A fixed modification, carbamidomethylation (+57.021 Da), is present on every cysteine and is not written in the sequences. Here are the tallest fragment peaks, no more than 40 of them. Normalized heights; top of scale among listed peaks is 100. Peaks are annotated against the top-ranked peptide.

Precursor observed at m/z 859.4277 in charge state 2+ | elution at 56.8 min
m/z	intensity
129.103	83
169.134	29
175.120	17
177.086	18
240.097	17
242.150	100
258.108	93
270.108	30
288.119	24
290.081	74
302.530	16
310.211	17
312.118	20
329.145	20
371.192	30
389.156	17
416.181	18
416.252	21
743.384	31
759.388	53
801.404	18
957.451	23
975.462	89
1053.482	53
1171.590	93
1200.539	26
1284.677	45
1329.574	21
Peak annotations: {"y2+": 177.086, "y7+": 743.384, "b4+": 416.252, "b7+": 759.388, "b9+": 975.462, "b11+": 1171.590, "b12+": 1284.677, "y3-H2O+": 288.119, "y4-H2O+": 416.181, "b9-H2O+": 957.451, "int. PVL": 310.211, "int. QEA": 329.145, "int. LQE": 371.192}
Hits: {"SSKIDEVTDPVLQEAS": "90%"}
Formula: C72H120N18O30; Bonds covered: 6 of 15; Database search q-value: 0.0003; Protein: Iron-sulfur cluster-binding protein, RIESKE family (F6W70_08500, A0A4Y4B5T9); Residues: 510-525

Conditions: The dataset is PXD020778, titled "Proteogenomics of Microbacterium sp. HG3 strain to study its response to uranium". Origin (species): Microbacterium sp. For digestion, trypsin was used. Instrument for these spectra: Q Exactive HF.